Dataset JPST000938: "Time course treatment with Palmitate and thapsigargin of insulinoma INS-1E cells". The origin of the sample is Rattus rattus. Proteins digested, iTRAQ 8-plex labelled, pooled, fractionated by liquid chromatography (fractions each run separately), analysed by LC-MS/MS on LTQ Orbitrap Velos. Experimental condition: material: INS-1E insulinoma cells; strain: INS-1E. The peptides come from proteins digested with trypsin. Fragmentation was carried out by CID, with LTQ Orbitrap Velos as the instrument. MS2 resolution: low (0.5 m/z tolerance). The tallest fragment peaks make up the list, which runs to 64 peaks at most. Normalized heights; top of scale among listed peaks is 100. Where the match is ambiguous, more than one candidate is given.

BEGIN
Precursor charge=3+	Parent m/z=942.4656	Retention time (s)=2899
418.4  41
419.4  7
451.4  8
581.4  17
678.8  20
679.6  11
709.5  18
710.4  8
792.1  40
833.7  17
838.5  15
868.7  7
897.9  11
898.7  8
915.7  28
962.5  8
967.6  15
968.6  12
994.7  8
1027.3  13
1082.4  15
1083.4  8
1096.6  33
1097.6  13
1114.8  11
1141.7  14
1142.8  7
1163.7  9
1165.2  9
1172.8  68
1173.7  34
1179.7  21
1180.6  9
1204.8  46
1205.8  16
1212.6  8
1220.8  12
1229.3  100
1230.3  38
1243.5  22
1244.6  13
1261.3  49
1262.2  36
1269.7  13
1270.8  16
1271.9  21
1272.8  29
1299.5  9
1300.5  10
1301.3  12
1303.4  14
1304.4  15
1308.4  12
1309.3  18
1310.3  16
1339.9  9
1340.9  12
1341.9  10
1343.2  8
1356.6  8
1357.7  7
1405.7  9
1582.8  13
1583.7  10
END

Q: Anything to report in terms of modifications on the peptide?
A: Yes. Reportable: an iTRAQ 8-plex tag on the N-terminus, oxidation on M7 and an iTRAQ 8-plex tag on K19.

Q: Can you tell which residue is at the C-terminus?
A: K, that is, lysine.

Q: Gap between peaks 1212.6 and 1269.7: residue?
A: Spacing 57.1 -> glycine (G), residue mass 57.0.

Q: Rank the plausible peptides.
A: (itraq8)-IYQEEEM(ox)PESGAGSEFNRK(itraq8) [0.99]

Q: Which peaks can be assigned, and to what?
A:
418.4  b1+
419.4  b1+ isotope
451.4  y1+
581.4  b2+
678.8  y10++
709.5  b3+
710.4  b3+ isotope
792.1  y12++
838.5  b4+
868.7  y4+
967.6  b5+
968.6  b5+ isotope
994.7  y15++
1096.6  b6+
1097.6  b6+ isotope
1141.7  y7+
1142.8  y7+ isotope
1204.8  y18++
1212.6  y8+
1243.5  b7+
1244.6  b7+ isotope
1269.7  y9+
1356.6  y10+
1357.7  y10+ isotope
1582.8  y12+
1583.7  y12+ isotope

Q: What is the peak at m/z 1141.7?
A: The annotation at m/z 1141.7 is y7+, which stands for the last 7 residues (GSEFNRK), charge 1+.

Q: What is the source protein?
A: General transcription factor IIF subunit 1 (Gtf2f1, Q6AY96, Rattus norvegicus), residues 56 to 74.